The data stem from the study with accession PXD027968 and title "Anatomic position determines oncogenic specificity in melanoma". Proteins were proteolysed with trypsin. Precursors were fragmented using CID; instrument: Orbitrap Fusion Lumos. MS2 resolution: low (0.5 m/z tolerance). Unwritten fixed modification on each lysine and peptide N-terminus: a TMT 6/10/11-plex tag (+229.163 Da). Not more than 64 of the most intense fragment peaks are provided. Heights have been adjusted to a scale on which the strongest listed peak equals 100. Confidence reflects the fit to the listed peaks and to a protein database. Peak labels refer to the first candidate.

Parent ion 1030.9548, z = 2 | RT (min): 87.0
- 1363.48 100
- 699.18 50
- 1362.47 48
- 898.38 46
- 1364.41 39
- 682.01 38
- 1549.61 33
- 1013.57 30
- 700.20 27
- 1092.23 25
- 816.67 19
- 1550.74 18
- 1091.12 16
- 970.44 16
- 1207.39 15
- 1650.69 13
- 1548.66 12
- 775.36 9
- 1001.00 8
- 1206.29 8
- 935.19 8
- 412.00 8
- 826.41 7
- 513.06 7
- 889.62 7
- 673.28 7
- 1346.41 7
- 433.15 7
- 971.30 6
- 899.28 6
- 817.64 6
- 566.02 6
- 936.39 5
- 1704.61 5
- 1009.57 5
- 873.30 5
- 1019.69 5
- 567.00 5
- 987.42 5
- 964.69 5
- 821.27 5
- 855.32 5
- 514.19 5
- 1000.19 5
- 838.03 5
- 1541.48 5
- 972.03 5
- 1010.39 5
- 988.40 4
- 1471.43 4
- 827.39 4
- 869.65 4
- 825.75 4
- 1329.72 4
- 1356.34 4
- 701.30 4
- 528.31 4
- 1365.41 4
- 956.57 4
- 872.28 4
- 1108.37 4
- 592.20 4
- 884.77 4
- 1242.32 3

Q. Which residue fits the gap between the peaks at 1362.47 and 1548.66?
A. Gap: 186.19 | Match: tryptophan (W) | Residue mass: 186.08

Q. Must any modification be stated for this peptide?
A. Nope.

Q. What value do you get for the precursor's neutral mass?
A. The expression (m/z − 1.00728) × 2 evaluates to 2059.895 Da.

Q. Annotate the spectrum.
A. y(3) = 412.00 | y(4) = 513.06 | b(3) = 592.20 | y(5) = 699.18 | y(5) M+1 = 700.20 | b(5) = 821.27 | y(7) = 855.32 | b(6) = 935.19 | b(6) M+1 = 936.39 | y(8) = 970.44 | y(8) M+1 = 971.30 | b(8) = 1091.12 | y(10)-H2O = 1108.37 | b(9) = 1206.29 | b(11) = 1362.47 | b(12) = 1548.66

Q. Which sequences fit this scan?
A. QYANDNGVDGVWTYDD
Posterior probability: 99%
Close rivals: -

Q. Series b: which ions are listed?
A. b3, b5, b6, b8, b9, b11 and b12.